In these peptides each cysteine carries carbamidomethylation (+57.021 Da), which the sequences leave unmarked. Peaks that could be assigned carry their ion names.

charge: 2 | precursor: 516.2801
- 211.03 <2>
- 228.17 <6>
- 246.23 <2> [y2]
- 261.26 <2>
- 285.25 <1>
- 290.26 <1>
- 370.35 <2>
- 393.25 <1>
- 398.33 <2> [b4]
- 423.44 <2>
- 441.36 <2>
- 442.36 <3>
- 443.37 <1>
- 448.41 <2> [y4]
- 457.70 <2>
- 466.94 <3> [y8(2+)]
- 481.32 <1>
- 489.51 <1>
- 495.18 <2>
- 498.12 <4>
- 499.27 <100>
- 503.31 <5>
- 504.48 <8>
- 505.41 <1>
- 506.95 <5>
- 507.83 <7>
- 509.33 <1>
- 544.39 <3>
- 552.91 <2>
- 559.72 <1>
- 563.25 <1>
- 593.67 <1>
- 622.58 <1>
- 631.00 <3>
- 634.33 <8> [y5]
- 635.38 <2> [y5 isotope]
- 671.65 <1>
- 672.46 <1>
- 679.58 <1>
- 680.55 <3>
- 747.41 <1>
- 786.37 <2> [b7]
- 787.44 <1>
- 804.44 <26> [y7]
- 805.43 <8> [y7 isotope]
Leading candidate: VQGIWSDVK
Confidence: secure, 99%
Could also be: none
Precursor error: +0.9 ppm
Intensity explained: 24%
Backbone bonds with an ion: 5 of 8
Order not fixed by the main ion series: G3-I4, S6-D7, V8-K9

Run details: Species sampled: Magallana gigas. Conditions of this sample: material: gill mitochondria; extract: phosphoprotein-enriched mitochondrial proteins. Digestion protease: trypsin. Fragment tolerance: 0.5 m/z.